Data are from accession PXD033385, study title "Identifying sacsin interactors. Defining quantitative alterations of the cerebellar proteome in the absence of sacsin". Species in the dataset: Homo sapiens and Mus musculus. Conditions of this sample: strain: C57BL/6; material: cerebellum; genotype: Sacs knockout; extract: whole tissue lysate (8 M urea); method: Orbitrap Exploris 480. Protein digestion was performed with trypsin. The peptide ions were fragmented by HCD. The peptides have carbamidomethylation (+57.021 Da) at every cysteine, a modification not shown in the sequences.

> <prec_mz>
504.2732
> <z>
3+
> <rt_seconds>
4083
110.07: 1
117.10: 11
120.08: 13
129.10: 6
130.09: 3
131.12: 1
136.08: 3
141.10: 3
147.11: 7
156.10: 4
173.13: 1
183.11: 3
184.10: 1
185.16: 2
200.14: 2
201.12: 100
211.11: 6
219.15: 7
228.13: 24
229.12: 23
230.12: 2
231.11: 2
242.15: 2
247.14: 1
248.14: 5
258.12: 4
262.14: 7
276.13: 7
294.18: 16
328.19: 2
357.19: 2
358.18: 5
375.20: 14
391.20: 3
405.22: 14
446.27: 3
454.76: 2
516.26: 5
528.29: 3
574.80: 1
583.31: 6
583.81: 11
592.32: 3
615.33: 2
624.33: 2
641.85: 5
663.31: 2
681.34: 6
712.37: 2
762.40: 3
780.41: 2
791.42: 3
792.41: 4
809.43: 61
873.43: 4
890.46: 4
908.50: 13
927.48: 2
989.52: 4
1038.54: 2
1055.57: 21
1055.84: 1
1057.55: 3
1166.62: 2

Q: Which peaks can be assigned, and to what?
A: 147.11 y1; 294.18 y2; 712.37 y5; 809.43 y6; 405.22 y6++; 908.50 y7; 454.76 y7++; 1055.57 y8; 528.29 y8++; 592.32 y9++; 641.85 y10++; 229.12 b2; 328.19 b3; 129.10 y1-H2O; 130.09 y1-NH3; 391.20 y3-H2O; 791.42 y6-H2O; 792.41 y6-NH3; 1038.54 y8-NH3; 1166.62 y9-NH3; 583.31 y9-H2O++; 583.81 y9-NH3++; 211.11 b2-H2O; 201.12 a2; 200.14 internal-VQ-CO; 219.15 internal-FV-CO; 228.13 internal-VQ; 247.14 internal-FV; 248.14 internal-QF-CO; 276.13 internal-QF; 375.20 internal-VQF; 516.26 internal-PFRD; 120.08 immonium F

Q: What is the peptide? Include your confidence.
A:
* DIVQFVPFRDFK - 0.99

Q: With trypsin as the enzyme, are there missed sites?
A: Cleavage was missed after R9, for a total of 1.